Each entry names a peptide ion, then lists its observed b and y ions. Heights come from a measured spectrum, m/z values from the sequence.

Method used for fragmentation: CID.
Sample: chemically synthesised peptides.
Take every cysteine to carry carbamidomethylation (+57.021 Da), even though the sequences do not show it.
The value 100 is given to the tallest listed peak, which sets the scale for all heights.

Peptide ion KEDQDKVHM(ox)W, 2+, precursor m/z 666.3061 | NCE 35
258.1448|3.4 <b2>
352.1326|41.5 <y2>
373.1718|35.1 <b3>
480.2238|2.4 <y7 2+>
489.1915|43.8 <y3>
490.7434|25.5 <b8 2+>
537.7373|16.7 <y8 2+>
564.2611|100.0 <b9 2+>
602.2586|56.6 <y9 2+>
616.2573|68.8 <b5>
716.3549|44.9 <y5>
744.3522|22.4 <b6>
831.3818|6.8 <y6>
843.4207|41.2 <b7>
959.4404|30.7 <y7>
980.4796|62.4 <b8>
1074.4673|27.1 <y8>
1127.5150|1.4 <b9>
1203.5099|7.0 <y9>

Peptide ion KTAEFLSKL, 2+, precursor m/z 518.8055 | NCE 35
215.6185|0.2 <b4 2+>
230.1499|5.3 <b2>
260.1969|13.8 <y2>
289.1526|0.1 <b5 2+>
301.1870|2.2 <b3>
304.1943|0.3 <y5 2+>
347.2289|19.8 <y3>
389.2107|1.4 <b7 2+>
404.2342|0.4 <y7 2+>
430.2296|19.6 <b4>
453.2582|13.4 <b8 2+>
460.3130|10.9 <y4>
577.2980|11.3 <b5>
607.3813|26.8 <y5>
690.3821|51.8 <b6>
736.4240|7.9 <y6>
777.4141|77.3 <b7>
807.4611|42.0 <y7>
905.5091|24.3 <b8>
908.5088|100.0 <y8>

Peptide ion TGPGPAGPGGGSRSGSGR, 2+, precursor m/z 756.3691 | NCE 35
232.1404|1.6 <y2>
256.1292|1.2 <b3>
313.1506|3.5 <b4>
319.1725|2.3 <y3>
376.1939|11.2 <y4>
410.2034|1.5 <b5>
463.2259|58.0 <y5>
481.2405|6.3 <b6>
487.7418|13.0 <y11 2+>
516.2525|26.1 <y12 2+>
525.2598|1.2 <b13 2+>
538.2620|4.0 <b7>
551.7711|1.6 <y13 2+>
600.2974|50.2 <y14 2+>
619.3270|4.4 <y6>
628.8082|12.7 <y15 2+>
635.3148|1.1 <b8>
640.8026|2.2 <b16 2+>
669.3133|41.4 <b17 2+>
677.3345|100.0 <y16 2+>
692.3362|3.7 <b9>
705.8453|34.2 <y17 2+>
706.3591|17.7 <y7>
749.3577|2.2 <b10>
763.3806|1.7 <y8>
806.3792|1.3 <b11>
820.4020|6.4 <y9>
877.4235|1.9 <y10>
893.4112|1.3 <b12>
974.4763|16.5 <y11>
1031.4977|12.0 <y12>
1049.5123|27.5 <b13>
1102.5348|3.4 <y13>
1136.5443|9.8 <b14>
1193.5658|3.0 <b15>
1199.5875|4.8 <y14>
1256.6090|5.1 <y15>
1280.5978|3.4 <b16>
1337.6193|24.0 <b17>
1353.6617|0.2 <y16>

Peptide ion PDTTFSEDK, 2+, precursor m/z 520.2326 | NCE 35
147.1128|0.7 <y1>
213.0870|34.0 <b2>
239.6108|0.1 <y4 2+>
262.1397|30.5 <y2>
314.1347|14.5 <b3>
391.1823|3.6 <y3>
415.1823|6.2 <b4>
471.7062|0.5 <y8 2+>
478.2144|25.0 <y4>
562.2507|5.8 <b5>
625.2828|39.6 <y5>
649.2828|1.9 <b6>
726.3304|35.1 <y6>
778.3254|11.2 <b7>
827.3781|100.0 <y7>
893.3523|17.9 <b8>
942.4051|45.2 <y8>

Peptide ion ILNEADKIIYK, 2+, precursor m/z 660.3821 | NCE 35
227.1754|8.5 <b2>
310.1761|28.5 <y2>
332.7232|0.2 <y5 2+>
341.2183|8.3 <b3>
390.2367|0.9 <y6 2+>
423.2602|15.3 <y3>
449.2556|1.3 <b8 2+>
470.2609|9.1 <b4>
490.2766|6.5 <y8 2+>
505.7977|2.2 <b9 2+>
536.3442|12.9 <y4>
541.2980|8.1 <b5>
547.2980|100.0 <y9 2+>
587.3293|1.1 <b10 2+>
603.8401|60.2 <y10 2+>
664.4392|7.4 <y5>
779.4662|19.8 <y6>
784.4199|12.0 <b7>
850.5033|34.5 <y7>
897.5040|17.2 <b8>
979.5459|16.8 <y8>
1010.5881|43.6 <b9>
1093.5887|40.3 <y9>
1173.6514|18.5 <b10>
1206.6729|2.2 <y10>

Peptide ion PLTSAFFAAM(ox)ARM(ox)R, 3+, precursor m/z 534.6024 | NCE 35
175.1190|0.4 <y1>
211.1441|9.6 <b2>
275.1499|0.1 <y4 2+>
312.1918|3.4 <b3>
322.1544|0.2 <y2>
348.6676|0.2 <y5 2+>
384.1862|0.4 <y6 2+>
399.2238|0.8 <b4>
419.7047|1.2 <y7 2+>
470.2609|1.7 <b5>
478.2555|0.4 <y3>
493.2390|4.4 <y8 2+>
549.2926|0.1 <y4>
566.7731|8.7 <y9 2+>
602.2917|10.4 <y10 2+>
617.3293|0.6 <b6>
645.8077|13.9 <y11 2+>
696.3280|100.0 <y5>
696.3315|100.0 <y12 2+>
714.3441|0.6 <b13 2+>
752.8736|25.2 <y13 2+>
764.3978|0.3 <b7>
767.3651|0.2 <y6>
835.4349|0.2 <b8>
838.4022|0.1 <y7>
906.4720|0.1 <b9>
985.4706|0.1 <y8>
1053.5073|0.1 <b10>
1124.5444|0.1 <b11>

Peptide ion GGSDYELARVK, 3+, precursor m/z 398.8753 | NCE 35
115.0502|2.1 <b2>
147.1128|0.9 <y1>
201.6448|0.3 <y3 2+>
202.0822|1.6 <b3>
237.1634|0.7 <y4 2+>
246.1812|0.2 <y2>
293.7054|9.6 <y5 2+>
317.1092|1.2 <b4>
358.2267|3.6 <y6 2+>
402.2823|0.2 <y3>
439.7584|22.0 <y7 2+>
473.3195|1.5 <y4>
475.2223|0.6 <b9 2+>
480.1725|0.6 <b5>
497.2718|12.7 <y8 2+>
524.7565|4.1 <b10 2+>
540.7878|100.0 <y9 2+>
569.2986|3.2 <y10 2+>
586.4035|0.7 <y5>
609.2151|0.5 <b6>
715.4461|0.1 <y6>
722.2991|0.1 <b7>
949.4374|0.1 <b9>

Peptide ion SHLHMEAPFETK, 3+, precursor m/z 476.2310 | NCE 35
147.1128|2.3 <y1>
189.1052|0.2 <y3 2+>
225.0982|18.8 <b2>
238.1242|1.9 <b4 2+>
248.1605|44.4 <y2>
303.6445|8.5 <b5 2+>
311.1658|40.9 <y5 2+>
338.1823|15.4 <b3>
346.6843|7.5 <y6 2+>
368.1658|50.7 <b6 2+>
377.2031|2.8 <y3>
403.6843|87.9 <b7 2+>
411.2056|0.4 <y7 2+>
452.2107|14.6 <b8 2+>
475.2412|0.5 <b4>
524.2715|9.9 <y4>
525.7449|11.8 <b9 2+>
545.2553|19.6 <y9 2+>
590.2662|100.0 <b10 2+>
601.7974|64.8 <y10 2+>
606.2817|4.7 <b5>
621.3243|64.6 <y5>
640.7900|4.9 <b11 2+>
670.3268|2.4 <y11 2+>
692.3614|42.9 <y6>
735.3243|10.9 <b6>
806.3614|40.3 <b7>
821.4039|14.5 <y7>
903.4141|0.6 <b8>
952.4445|6.7 <y8>
1050.4825|2.8 <b9>

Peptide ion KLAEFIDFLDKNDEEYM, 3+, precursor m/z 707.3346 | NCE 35
242.1863|0.1 <b2>
295.1708|0.1 <b5 2+>
313.1216|8.7 <y2>
313.2234|8.7 <b3>
409.2263|0.1 <b7 2+>
442.1642|1.7 <y3>
442.2660|1.7 <b4>
464.6895|0.2 <y7 2+>
482.7606|0.5 <b8 2+>
522.2029|0.3 <y8 2+>
539.3026|1.1 <b9 2+>
571.2068|0.5 <y4>
578.7450|0.5 <y9 2+>
589.3344|0.4 <b5>
652.2792|1.8 <y10 2+>
660.8635|1.8 <b11 2+>
686.2338|0.9 <y5>
702.4185|0.1 <b6>
717.8850|0.6 <b12 2+>
766.3347|0.2 <y12 2+>
775.3985|2.8 <b13 2+>
800.2767|0.7 <y6>
817.4454|1.2 <b7>
839.8689|11.4 <y13 2+>
839.9198|11.4 <b14 2+>
904.3902|100.0 <y14 2+>
904.4411|100.0 <b15 2+>
928.3717|0.6 <y7>
939.9088|0.2 <y15 2+>
964.5139|1.4 <b8>
985.9727|91.5 <b16 2+>
996.4508|0.2 <y16 2+>
1043.3986|1.8 <y8>
1077.5979|0.8 <b9>
1156.4827|0.3 <y9>
1192.6249|0.6 <b10>
1303.5511|0.1 <y10>
1418.5780|0.1 <y11>
1531.6621|0.1 <y12>
1549.7897|0.1 <b13>

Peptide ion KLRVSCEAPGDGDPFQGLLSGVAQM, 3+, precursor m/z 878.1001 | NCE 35
249.1815|0.8 <b4 2+>
278.1169|2.1 <y2>
292.6976|0.4 <b5 2+>
349.1540|6.7 <y3>
398.2874|0.8 <b3>
437.2342|24.2 <b7 2+>
448.2224|2.2 <y4>
472.7527|18.1 <b8 2+>
497.3558|6.0 <b4>
505.2439|0.7 <y5>
521.2791|8.5 <b9 2+>
584.3879|7.0 <b5>
592.2759|4.4 <y6>
607.3033|11.0 <b11 2+>
635.8141|3.2 <b12 2+>
693.3275|38.4 <b13 2+>
705.3600|8.8 <y7>
741.8539|3.3 <b14 2+>
744.4185|6.5 <b6>
815.3881|17.3 <b15 2+>
818.4440|8.5 <y8>
873.4611|0.2 <b7>
879.4174|0.3 <b16 2+>
907.9282|4.9 <b17 2+>
944.4982|11.4 <b8>
964.4702|26.4 <b18 2+>
1003.5241|3.4 <y10>
1021.0122|34.8 <b19 2+>
1041.5510|2.8 <b9>
1064.5282|18.2 <b20 2+>
1093.0389|22.2 <b21 2+>
1098.5724|5.1 <b10>
1142.5731|100.0 <b22 2+>
1150.5925|3.2 <y11>
1178.0917|77.8 <b23 2+>
1196.0570|4.2 <y23 2+>
1213.5994|2.4 <b11>
1242.1210|42.6 <b24 2+>
1247.6453|8.8 <y12>
1252.5990|3.1 <y24 2+>
1270.6208|2.7 <b12>
1362.6722|1.7 <y13>
1385.6478|2.0 <b13>
1419.6937|2.0 <y14>
1591.7421|1.1 <y16>
1688.7948|5.1 <y17>
1759.8319|0.4 <y18>

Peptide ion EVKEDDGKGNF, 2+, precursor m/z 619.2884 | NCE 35
229.1183|1.7 <b2>
280.1292|3.0 <y2>
301.1450|0.8 <b5 2+>
319.1506|1.6 <y6 2+>
337.1506|6.1 <y3>
357.2133|4.1 <b3>
387.1692|0.3 <b7 2+>
441.1854|0.5 <y8 2+>
451.2167|1.7 <b8 2+>
465.2456|4.2 <y4>
479.7274|1.7 <b9 2+>
486.2558|6.7 <b4>
505.2329|100.0 <y9 2+>
522.2671|58.1 <y5>
536.7489|25.1 <b10 2+>
554.7671|71.1 <y10 2+>
601.2828|25.6 <b5>
637.2940|34.8 <y6>
716.3098|23.0 <b6>
752.3210|31.5 <y7>
773.3312|1.9 <b7>
881.3635|41.0 <y8>
901.4261|10.8 <b8>
958.4476|2.1 <b9>
1009.4585|10.1 <y9>
1072.4906|1.1 <b10>
1108.5270|0.1 <y10>